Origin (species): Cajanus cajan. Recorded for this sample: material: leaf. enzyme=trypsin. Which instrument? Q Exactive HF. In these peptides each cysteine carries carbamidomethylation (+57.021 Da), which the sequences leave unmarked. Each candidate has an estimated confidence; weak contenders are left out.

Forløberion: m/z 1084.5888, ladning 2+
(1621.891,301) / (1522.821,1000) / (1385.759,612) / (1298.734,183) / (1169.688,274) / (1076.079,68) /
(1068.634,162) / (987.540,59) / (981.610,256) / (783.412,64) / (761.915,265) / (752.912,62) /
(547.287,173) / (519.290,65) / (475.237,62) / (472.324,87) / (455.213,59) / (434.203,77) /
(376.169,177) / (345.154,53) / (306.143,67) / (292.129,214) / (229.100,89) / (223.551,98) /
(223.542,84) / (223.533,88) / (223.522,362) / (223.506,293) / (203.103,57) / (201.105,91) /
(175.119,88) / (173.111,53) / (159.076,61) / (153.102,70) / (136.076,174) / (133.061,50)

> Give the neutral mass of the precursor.
The neutral mass is 2167.163 Da, from (m/z − 1.00728) × 2.

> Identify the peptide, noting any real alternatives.
AAYQLVHSETSPGLLEAIIR
Confidence: very strong, 99%

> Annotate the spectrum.
136.076 imm. Y, 175.119 y_1, 292.129 int. YQ, 306.143 b_3, 434.203 b_4, 472.324 y_4, 519.290 a_5, 547.287 b_5, 752.912 y_14-H2O++, 761.915 y_14++, 783.412 b_7, 981.610 y_9, 1068.634 y_10, 1076.079 p-NH3++, 1169.688 y_11, 1298.734 y_12, 1385.759 y_13, 1522.821 y_14, 1621.891 y_15

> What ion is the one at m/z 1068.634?
Identity of m/z 1068.634: y_10 - the last 10 residues (SPGLLEAIIR), charge 1+.

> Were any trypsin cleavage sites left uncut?
No site was missed.

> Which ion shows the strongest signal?
You are looking at y_14 at m/z 1522.821, which corresponds to the last 14 residues (HSETSPGLLEAIIR), charge 1+.

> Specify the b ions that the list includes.
b3, b4, b5 and b7.